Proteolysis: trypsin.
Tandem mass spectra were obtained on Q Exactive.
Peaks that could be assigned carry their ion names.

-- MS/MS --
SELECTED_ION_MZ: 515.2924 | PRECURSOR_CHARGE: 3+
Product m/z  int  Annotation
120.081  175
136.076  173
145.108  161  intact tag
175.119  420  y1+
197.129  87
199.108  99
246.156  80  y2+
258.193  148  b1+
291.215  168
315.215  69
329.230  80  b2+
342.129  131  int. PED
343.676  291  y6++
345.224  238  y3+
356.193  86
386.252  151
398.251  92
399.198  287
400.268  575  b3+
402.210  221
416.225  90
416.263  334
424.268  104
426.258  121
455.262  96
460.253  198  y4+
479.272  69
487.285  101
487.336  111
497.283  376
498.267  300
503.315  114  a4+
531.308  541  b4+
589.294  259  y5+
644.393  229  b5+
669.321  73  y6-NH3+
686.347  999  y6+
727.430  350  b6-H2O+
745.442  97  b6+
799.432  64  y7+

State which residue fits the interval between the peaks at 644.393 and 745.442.
A difference of 101.049 is observed; it matches threonine (T), residue mass 101.048.

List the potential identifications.
1. (itraq4)-LAAMLTLPEDVAR (prob. 0.99)

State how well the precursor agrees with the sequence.
The mass error is -0.5 ppm, as the calculated m/z is 515.2927.

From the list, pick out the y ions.
y1, y2, y3, y4, y5, y6 and y7.

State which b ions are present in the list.
b1, b2, b3, b4, b5 and b6.